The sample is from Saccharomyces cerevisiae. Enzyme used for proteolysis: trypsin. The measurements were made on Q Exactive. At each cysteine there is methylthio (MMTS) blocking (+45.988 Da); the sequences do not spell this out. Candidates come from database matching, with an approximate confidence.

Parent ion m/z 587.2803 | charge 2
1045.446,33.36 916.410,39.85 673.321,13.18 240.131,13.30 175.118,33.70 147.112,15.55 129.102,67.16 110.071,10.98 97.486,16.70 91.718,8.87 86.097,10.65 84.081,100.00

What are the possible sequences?
KENETAYYR
Confidence in the match: 99%

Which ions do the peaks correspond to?
- immonium K-NH3, 84.081
- y1, 175.118
- b2-H2O, 240.131
- b6, 673.321
- y7, 916.410
- y8, 1045.446

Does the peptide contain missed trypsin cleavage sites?
Missed after K1; count 1.

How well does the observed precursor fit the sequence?
m/z calculated: 587.2804. Resulting error: -0.1 ppm.

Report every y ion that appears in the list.
y1, y7 and y8.

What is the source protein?
Putative uncharacterized protein YHR045W (YHR045W, P38775), residues 51 to 59.